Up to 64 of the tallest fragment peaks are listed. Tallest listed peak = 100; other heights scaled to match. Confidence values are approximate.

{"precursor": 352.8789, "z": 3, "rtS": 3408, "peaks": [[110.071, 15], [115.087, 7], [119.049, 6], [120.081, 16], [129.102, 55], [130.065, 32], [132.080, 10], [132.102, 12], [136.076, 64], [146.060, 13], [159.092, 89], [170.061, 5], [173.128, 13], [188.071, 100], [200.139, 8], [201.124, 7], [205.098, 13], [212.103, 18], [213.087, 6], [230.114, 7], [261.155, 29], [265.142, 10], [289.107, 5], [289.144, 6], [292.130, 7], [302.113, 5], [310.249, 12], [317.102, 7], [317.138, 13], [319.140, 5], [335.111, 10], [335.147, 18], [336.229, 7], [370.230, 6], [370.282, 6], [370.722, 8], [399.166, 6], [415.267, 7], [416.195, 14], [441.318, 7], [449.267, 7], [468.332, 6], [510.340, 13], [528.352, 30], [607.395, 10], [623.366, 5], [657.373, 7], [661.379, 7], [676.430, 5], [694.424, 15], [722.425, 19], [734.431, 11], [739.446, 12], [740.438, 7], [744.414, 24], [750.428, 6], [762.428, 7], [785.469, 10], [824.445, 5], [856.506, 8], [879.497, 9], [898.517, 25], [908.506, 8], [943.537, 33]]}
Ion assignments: y1 205.098 | y2 319.140 | y3 416.195 | y5 657.373 | y6 785.469 | y7 856.506 | y8 943.537 | b2 201.124 | b5 528.352 | y2-NH3 302.113 | y3-NH3 399.166 | b5-H2O 510.340 | a2 173.128 | int. KKL 370.282 | int. SAKK 415.267 | int. AKKL 441.318 | immonium W 159.092
Match: LSAKKLPNW
Match probability: 0.99
Other possibilities: none found
Calculated monoisotopic mass: 1055.6128 Da
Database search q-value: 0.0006
Protein match: Krueppel-like factor 10 (KLF10, Q13118)
Species: Homo sapiens
Neutral mass: 1055.615 Da
Residues whose order the peaks leave open: none

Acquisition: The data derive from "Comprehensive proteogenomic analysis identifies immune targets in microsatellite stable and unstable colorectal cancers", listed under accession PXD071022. Species sampled: Homo sapiens. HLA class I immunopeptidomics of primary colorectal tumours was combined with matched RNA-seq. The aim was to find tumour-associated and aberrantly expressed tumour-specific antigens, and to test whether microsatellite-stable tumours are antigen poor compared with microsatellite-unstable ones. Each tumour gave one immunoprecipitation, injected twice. Sample conditions: material: primary tumor tissue (colon); clinical group: colorectal adenocarcinoma; extract: HLA class I peptides (W6/32 immunoprecipitation). Digestion: none; peptides measured without protease treatment. The data come from Orbitrap Ascend.